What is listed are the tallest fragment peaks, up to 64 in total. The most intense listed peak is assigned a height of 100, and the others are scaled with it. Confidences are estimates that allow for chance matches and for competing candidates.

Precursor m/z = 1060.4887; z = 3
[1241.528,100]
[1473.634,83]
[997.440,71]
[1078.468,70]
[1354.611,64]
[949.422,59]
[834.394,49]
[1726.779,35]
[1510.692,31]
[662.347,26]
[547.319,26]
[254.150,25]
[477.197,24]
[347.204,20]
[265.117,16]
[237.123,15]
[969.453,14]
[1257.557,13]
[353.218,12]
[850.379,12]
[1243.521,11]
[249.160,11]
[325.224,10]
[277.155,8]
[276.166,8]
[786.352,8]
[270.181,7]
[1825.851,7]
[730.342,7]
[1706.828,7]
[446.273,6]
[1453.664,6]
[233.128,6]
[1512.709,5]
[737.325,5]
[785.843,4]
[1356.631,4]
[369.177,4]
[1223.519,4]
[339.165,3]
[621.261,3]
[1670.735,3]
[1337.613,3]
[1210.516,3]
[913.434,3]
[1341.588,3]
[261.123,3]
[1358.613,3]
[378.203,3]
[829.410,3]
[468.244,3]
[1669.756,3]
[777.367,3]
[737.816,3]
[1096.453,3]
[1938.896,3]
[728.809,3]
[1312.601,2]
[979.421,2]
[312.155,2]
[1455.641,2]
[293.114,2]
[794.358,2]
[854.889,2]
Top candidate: TYIYDHGFPYTDPVGVLYEDGDDTVATR
Certainty: 0.99
Mods: none
Precursor mass error: +1.1 ppm
Share of listed intensity explained: 92%
Bonds covered: 21 of 27
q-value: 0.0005
Source protein: Phosphatidylcholine-sterol acyltransferase (LCAT, P04180)
Location: 348-375
Precursor neutral mass: 3178.444 Da
Fragment ions:
276.166 y2
347.204 y3
446.273 y4
547.319 y5
662.347 y6
777.367 y7
834.394 y8
949.422 y9
1078.468 y10
1241.528 y11
621.261 y11++
1354.611 y12
1453.664 y13
1510.692 y14
1706.828 y16
265.117 b2
378.203 b3
850.379 b7
997.440 b8
1257.557 b10
1358.613 b11
1473.634 b12
737.325 b12++
785.843 b13++
1669.756 b14
1726.779 b15
1825.851 b16
913.434 b16++
1223.519 y11-H2O
979.421 b8-H2O
1455.641 b12-H2O
854.889 b15-H2O++
237.123 a2
969.453 a8
233.128 PY-CO internal
249.160 YI-CO internal
254.150 PVG internal
261.123 PY internal
270.181 GVL internal
277.155 YI internal
293.114 YE internal
312.155 DPV internal
353.218 PVGV internal
369.177 DPVG internal
477.197 PYTD internal
786.352 b13++ M+1

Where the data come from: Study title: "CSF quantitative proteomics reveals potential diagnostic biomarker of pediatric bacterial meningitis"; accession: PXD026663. Species sampled: Homo sapiens. Sample conditions: material: cerebrospinal fluid. Protease used: trypsin. Data acquired on Q Exactive. These are deconvoluted peaks, so an ion of higher charge, the precursor included, can appear at its 1+ m/z.